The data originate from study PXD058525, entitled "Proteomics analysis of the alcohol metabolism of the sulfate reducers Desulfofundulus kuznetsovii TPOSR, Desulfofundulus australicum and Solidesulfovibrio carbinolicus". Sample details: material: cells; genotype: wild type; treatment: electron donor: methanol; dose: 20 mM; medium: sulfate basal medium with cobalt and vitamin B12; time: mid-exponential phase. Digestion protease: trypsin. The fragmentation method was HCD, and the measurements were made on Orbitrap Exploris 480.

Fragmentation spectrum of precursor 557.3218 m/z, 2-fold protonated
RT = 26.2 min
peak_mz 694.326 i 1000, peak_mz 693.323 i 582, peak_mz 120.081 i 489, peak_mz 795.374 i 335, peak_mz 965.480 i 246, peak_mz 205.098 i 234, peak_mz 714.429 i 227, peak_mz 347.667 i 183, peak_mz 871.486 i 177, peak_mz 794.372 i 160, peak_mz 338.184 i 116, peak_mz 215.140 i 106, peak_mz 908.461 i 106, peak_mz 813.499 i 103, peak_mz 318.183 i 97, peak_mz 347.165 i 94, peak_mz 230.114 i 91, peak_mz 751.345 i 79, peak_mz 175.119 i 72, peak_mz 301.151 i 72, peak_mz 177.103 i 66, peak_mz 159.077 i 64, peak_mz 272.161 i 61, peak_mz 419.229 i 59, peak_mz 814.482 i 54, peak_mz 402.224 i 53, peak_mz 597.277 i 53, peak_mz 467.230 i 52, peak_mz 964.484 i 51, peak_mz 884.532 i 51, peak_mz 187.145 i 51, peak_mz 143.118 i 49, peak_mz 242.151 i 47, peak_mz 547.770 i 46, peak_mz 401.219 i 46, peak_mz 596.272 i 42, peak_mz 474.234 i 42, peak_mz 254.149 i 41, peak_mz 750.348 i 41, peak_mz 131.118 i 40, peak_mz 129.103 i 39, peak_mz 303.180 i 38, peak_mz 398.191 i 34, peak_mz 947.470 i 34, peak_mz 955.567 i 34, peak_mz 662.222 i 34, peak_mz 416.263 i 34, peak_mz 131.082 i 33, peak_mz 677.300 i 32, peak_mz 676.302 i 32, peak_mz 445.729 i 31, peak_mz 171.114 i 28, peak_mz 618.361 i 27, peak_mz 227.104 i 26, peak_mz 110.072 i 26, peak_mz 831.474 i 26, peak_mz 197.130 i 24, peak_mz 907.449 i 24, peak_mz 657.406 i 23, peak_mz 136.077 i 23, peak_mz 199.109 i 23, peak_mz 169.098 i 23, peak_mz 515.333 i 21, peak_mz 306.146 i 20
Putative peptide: SAAAVGQLLGAR (90%)
PTMs: none | Chemical formula: C47H84N16O15 | Calculated mass: 1112.6302 Da | Protein: Glycosyl transferase family 2 (C3Y92_01085, A0A4P6HHE7) | Location: 496-507 | Neutral mass: 1112.629 Da
Fragment assignments:
peak_mz 694.326 i 1000 annotation ?, peak_mz 693.323 i 582 annotation ?, peak_mz 120.081 i 489 annotation ?, peak_mz 795.374 i 335 annotation ?, peak_mz 965.480 i 246 annotation ?, peak_mz 205.098 i 234 annotation ?, peak_mz 714.429 i 227 annotation y_7, peak_mz 347.667 i 183 annotation ?, peak_mz 871.486 i 177 annotation ?, peak_mz 794.372 i 160 annotation ?, peak_mz 338.184 i 116 annotation ?, peak_mz 215.140 i 106 annotation ?, peak_mz 908.461 i 106 annotation ?, peak_mz 813.499 i 103 annotation y_8, peak_mz 318.183 i 97 annotation ?, peak_mz 347.165 i 94 annotation ?, peak_mz 230.114 i 91 annotation b_3, peak_mz 751.345 i 79 annotation ?, peak_mz 175.119 i 72 annotation y_1, peak_mz 301.151 i 72 annotation b_4, peak_mz 177.103 i 66 annotation ?, peak_mz 159.077 i 64 annotation b_2, peak_mz 272.161 i 61 annotation ?, peak_mz 419.229 i 59 annotation ?, peak_mz 814.482 i 54 annotation ?, peak_mz 402.224 i 53 annotation ?, peak_mz 597.277 i 53 annotation ?, peak_mz 467.230 i 52 annotation ?, peak_mz 964.484 i 51 annotation ?, peak_mz 884.532 i 51 annotation y_9, peak_mz 187.145 i 51 annotation ?, peak_mz 143.118 i 49 annotation ?, peak_mz 242.151 i 47 annotation ?, peak_mz 547.770 i 46 annotation ?, peak_mz 401.219 i 46 annotation ?, peak_mz 596.272 i 42 annotation ?, peak_mz 474.234 i 42 annotation ?, peak_mz 254.149 i 41 annotation ?, peak_mz 750.348 i 41 annotation ?, peak_mz 131.118 i 40 annotation ?, peak_mz 129.103 i 39 annotation ?, peak_mz 303.180 i 38 annotation y_3, peak_mz 398.191 i 34 annotation ?, peak_mz 947.470 i 34 annotation ?, peak_mz 955.567 i 34 annotation y_10, peak_mz 662.222 i 34 annotation ?, peak_mz 416.263 i 34 annotation y_4, peak_mz 131.082 i 33 annotation a_2, peak_mz 677.300 i 32 annotation ?, peak_mz 676.302 i 32 annotation ?, peak_mz 445.729 i 31 annotation ?, peak_mz 171.114 i 28 annotation ?, peak_mz 618.361 i 27 annotation ?, peak_mz 227.104 i 26 annotation ?, peak_mz 110.072 i 26 annotation ?, peak_mz 831.474 i 26 annotation ?, peak_mz 197.130 i 24 annotation ?, peak_mz 907.449 i 24 annotation ?, peak_mz 657.406 i 23 annotation y_6, peak_mz 136.077 i 23 annotation ?, peak_mz 199.109 i 23 annotation ?, peak_mz 169.098 i 23 annotation ?, peak_mz 515.333 i 21 annotation ?, peak_mz 306.146 i 20 annotation ?
Probably mixed in: FGLTPEEYR [z=2] - 205.098 (b_2), 318.183 (b_3), 338.184 (y_2), 419.229 (b_4), 467.230 (y_3), 596.272 (y_4), 693.323 (y_5), 794.372 (y_6), 964.484 (y_8)